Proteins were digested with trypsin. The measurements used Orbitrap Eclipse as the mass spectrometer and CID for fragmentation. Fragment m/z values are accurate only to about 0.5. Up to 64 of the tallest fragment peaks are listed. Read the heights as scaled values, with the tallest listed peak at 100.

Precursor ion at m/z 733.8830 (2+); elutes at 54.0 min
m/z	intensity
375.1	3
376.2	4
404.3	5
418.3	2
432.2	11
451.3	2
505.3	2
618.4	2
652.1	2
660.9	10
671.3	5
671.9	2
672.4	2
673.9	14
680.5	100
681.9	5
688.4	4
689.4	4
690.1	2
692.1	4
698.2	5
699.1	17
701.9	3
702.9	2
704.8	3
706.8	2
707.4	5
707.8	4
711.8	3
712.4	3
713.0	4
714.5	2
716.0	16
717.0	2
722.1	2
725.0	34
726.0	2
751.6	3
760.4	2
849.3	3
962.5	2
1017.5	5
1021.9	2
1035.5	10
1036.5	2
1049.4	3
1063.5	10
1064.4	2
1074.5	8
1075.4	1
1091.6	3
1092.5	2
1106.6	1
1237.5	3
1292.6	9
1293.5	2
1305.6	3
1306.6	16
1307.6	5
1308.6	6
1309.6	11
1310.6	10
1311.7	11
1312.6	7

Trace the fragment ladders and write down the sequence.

Precursor (2+) at m/z 733.8830: neutral mass 1465.751 Da.

y ions in order from the C-terminus, measured from water plus a proton (19.018):
y ion 432.2: +413.2 = a stretch that the mass alone does not identify
y ion 849.3: +417.1 = a stretch that the mass alone does not identify
y ion 962.5: +113.2 = L/I
y ion 1063.5: +101.0 = T
Last y -> MH+ (whole peptide): 403.3 = V with the terminal +304.21

b series read N-terminus first; origin at a proton (1.007):
b1 404.3: +403.3 = V with the terminal +304.21
b2 505.3: +101.0 = T
b3 618.4: +113.1 = L/I
b4 689.4: +71.0 = A
b5 760.4: +71.0 = A
b7 1035.5: +275.1 = perhaps C(+57.02) + D, or F + Q, or M(+15.99) + Q (order unknown)
b8 1106.6: +71.1 = A
b ion 1292.6: +186.0 = perhaps W, or A + D, or E + G, or S + V (order unknown)
What remains between the final b ion and the whole peptide (MH+, less water)? 156.1 = R

Together the steps give (tmtpro)-VTLAA[275.1 Da]A[186.0 Da]R, with each open stretch written as its mass. Any L could be I.

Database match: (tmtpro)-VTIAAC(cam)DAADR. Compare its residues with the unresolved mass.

275.1 = C(cam)D (calculated 275.058)
186.0 = AD (calculated 186.064)
Its calculated mass is 1465.752 Da, and the precursor gives 1465.751.

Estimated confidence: 0.99
What each peak is:
* 432.2 = y4
* 849.3 = y8
* 962.5 = y9
* 1063.5 = y10
* 404.3 = b1
* 505.3 = b2
* 618.4 = b3
* 689.4 = b4
* 760.4 = b5
* 1035.5 = b7
* 1106.6 = b8
* 1292.6 = b10
* 671.3 = b4-H2O
* 1017.5 = b7-H2O
* 376.2 = a1
* 725.0 = parent-H2O++
* 1036.5 = b7 isotope
* 1064.4 = y10 isotope
* 1293.5 = b10 isotope